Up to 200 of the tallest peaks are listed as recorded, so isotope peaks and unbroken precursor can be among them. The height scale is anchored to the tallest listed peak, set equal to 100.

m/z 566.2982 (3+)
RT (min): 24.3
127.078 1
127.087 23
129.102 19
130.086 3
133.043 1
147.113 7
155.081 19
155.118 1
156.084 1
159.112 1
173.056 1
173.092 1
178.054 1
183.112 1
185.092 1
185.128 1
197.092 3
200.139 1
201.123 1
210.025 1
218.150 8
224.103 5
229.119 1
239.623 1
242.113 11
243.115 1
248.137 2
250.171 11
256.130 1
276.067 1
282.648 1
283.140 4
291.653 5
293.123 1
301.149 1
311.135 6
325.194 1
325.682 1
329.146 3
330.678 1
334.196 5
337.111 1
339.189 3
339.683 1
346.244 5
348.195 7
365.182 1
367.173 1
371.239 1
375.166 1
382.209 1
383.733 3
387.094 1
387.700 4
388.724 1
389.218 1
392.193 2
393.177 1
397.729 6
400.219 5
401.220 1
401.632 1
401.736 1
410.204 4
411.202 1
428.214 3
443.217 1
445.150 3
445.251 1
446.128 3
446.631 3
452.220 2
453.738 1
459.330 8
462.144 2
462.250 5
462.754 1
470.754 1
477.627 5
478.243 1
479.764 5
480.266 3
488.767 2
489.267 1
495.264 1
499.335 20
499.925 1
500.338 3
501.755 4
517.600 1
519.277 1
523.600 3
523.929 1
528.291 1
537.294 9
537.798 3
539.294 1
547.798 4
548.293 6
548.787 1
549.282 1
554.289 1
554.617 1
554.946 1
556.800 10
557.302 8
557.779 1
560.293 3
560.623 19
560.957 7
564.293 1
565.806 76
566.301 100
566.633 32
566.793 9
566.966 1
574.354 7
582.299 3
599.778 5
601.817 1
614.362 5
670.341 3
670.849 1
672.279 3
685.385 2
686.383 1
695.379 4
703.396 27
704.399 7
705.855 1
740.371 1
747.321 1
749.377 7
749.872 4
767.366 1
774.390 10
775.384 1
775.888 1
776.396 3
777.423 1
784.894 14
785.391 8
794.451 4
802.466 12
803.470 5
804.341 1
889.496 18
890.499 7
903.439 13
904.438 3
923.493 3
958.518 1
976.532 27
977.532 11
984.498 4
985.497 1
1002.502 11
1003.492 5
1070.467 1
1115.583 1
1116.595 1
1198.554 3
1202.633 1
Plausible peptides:
1. KASAHSIVEC(+57.02)DPVRK - firm
Formula: C71H121N23O23S; Backbone bonds with an ion: 12 of 14; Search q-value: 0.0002; Neutral mass: 1695.873 Da
Interpreted peaks:
  129.102 y1-H2O+
  130.086 y1-NH3+
  133.043 imm C(cam)
  147.113 y1+
  183.112 b2-NH3+
  200.139 b2+
  201.123 internal-SI
  229.119 internal-VE
  239.623 b5-NH3++
  248.137 b5++
  250.171 y4++
  276.067 internal-C(+57.02)D
  282.648 b6-H2O++
  283.140 b6-NH3++
  291.653 b6++
  339.189 b7-H2O++
  339.683 b7-NH3++
  348.195 b7++
  367.173 internal-ASAH
  387.700 y6++
  388.724 b8-H2O++
  389.218 b8-NH3++
  397.729 b8++
  443.217 y7-H2O++
  452.220 y7++
  453.738 b9-NH3++
  462.250 b9++
  462.754 b9++ isotope
  478.243 b5-NH3+
  495.264 b5+
  499.335 y4+
  500.338 y4+ isotope
  501.755 y8++
  523.600 y14+++
  523.929 y14+++ isotope
  560.293 precursor-H2O+++
  560.623 precursor-NH3+++
  560.957 precursor-NH3+++ isotope
  564.293 b6-H2O+
  566.301 precursor+++
  566.633 precursor+++ isotope
  566.966 precursor+++ 2nd isotope
  582.299 b6+
  599.778 b11++
  601.817 y10++
  614.362 y5+
  670.341 y11++
  670.849 y11++ isotope
  695.379 b7+
  705.855 y12++
  740.371 y13-H2O++
  749.377 y13++
  749.872 y13++ isotope
  774.390 y6+
  775.888 b14++
  777.423 b8-NH3+
  784.894 y14++
  785.391 y14++ isotope
  794.451 b8+
  903.439 y7+
  904.438 y7+ isotope
  923.493 b9+
  984.498 y8-H2O+
  985.497 y8-H2O+ isotope
  1002.502 y8+
  1115.583 y9+
  1116.595 y9+ isotope
  1198.554 b11+

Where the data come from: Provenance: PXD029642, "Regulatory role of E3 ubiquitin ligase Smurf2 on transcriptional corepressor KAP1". Origin (species): Homo sapiens. The sample: strain: HEK293T; material: cells; genotype: FLAG-KAP1 overexpression. Proteolysis: trypsin. Instrument: Q Exactive (fragmentation by HCD).